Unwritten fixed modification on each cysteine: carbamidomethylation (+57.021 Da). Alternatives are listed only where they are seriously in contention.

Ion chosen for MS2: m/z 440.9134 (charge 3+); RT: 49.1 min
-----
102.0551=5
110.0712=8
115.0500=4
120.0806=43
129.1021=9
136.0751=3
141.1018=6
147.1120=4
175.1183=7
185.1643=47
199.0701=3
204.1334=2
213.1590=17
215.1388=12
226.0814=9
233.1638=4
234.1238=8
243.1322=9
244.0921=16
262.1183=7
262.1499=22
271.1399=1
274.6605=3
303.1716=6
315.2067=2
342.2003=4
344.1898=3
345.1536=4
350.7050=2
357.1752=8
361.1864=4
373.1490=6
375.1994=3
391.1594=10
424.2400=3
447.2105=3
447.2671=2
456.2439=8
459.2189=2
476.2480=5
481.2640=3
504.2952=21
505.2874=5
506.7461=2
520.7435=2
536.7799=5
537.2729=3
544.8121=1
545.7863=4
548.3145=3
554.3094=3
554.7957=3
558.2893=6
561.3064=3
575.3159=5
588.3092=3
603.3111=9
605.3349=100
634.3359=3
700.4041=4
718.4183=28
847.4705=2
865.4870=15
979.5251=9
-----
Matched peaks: 175.1183 [y1] | 262.1499 [y2] | 605.3349 [y4] | 303.1716 [y4(2+)] | 718.4183 [y5] | 865.4870 [y6] | 979.5251 [y7] | 213.1590 [b2] | 342.2003 [b3] | 456.2439 [b4] | 603.3111 [b5] | 588.3092 [y4-NH3] | 700.4041 [y5-H2O] | 350.7050 [y5-H2O(2+)] | 847.4705 [y6-H2O] | 424.2400 [y6-H2O(2+)] | 481.2640 [y7-H2O(2+)] | 545.7863 [y8-H2O(2+)] | 185.1643 [a2] | 575.3159 [a5] | 215.1388 [int(LT)] | 226.0814 [int(EN-H2O)] | 234.1238 [int(NF-CO)] | 243.1322 [int(LE)] | 244.0921 [int(EN)] | 262.1183 [int(NF)] | 344.1898 [int(TK[GG])] | 357.1752 [int(LEN)] | 373.1490 [int(ENF-H2O)] | 375.1994 [int(NFL)] | 391.1594 [int(ENF)] | 476.2480 [int(NFLT)] | 102.0551 [immonium E] | 120.0806 [immonium F]
Proposed peptides:
#1 VLENFLTK[GG]SR, probability 99%
PTMs: a diglycine remnant of ubiquitin on K8 | Chemical formula: C58H97N17O18 | Calculated monoisotopic mass: 1319.7197 Da | Mass error: -1.0 ppm | Share of listed intensity explained: 78% | Bond coverage: 7 of 9 | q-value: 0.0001 | Protein match: E3 ubiquitin/ISG15 ligase TRIM25 (Trim25, Q61510) | Protein positions: 445-454 | Taxon: Mus musculus | Measured neutral mass: 1319.718 Da | Order taken from the database: V1-L2, T7-K8

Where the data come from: Sampled organism(s): Mus musculus. Conditions of this sample: material: macrophages; treatment: lipopolysaccharide; extract: K-ε-GG ubiquitin remnant peptide enrichment. The protein sample was treated with trypsin for digestion. Fragmentation: HCD; instrument: Q Exactive.